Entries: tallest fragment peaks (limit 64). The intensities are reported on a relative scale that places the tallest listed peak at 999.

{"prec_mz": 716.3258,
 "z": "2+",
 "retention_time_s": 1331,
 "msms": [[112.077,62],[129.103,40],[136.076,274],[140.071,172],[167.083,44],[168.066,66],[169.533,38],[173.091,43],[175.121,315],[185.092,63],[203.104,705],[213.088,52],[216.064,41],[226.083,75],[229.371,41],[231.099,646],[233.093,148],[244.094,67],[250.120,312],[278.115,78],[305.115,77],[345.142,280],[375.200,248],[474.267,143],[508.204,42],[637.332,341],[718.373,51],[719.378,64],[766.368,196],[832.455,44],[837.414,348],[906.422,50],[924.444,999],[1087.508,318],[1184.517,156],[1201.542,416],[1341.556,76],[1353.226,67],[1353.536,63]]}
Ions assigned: y1 +R = 175.121 | y3 +AE = 375.200 | y4 +V = 474.267 | y5 +Y = 637.332 | y6 +E = 766.368 | y7 +A = 837.414 | y8 +S = 924.444 | y9 +Y = 1087.508 | y10 +N = 1201.542 | b2 +TE = 231.099 | b3 +N = 345.142 | b4 +Y = 508.204 | y10-17 = 1184.517 | b2-18 = 213.088 | a2 = 203.104 | internal EN-18 = 226.083 | internal EN = 244.094 | internal NY-28 = 250.120 | internal NY = 278.115 | Y immonium = 136.076
Candidates:
1. TENYSAEYVAER (confidence 99%)
Modified residues: none
Chemical formula: C61H90N16O24
Theoretical neutral mass: 1430.6314 Da
Precursor mass error: +4.0 ppm
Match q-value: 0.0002
Protein: Zinc finger ZPR1-type domain-containing protein (SMACR_06257, A0A8S8ZHM8)
Precursor neutral mass: 1430.637 Da
Residues whose order the peaks leave open: T1-E2, A10-E11

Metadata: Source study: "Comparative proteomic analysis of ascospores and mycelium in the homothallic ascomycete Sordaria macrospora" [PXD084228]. Source organism: Sordaria macrospora. Sample conditions: genotype: wild type; medium: SWG medium. The peptides come from proteins digested with trypsin. The mass spectrometer used was Q Exactive HF, with HCD as the fragmentation method.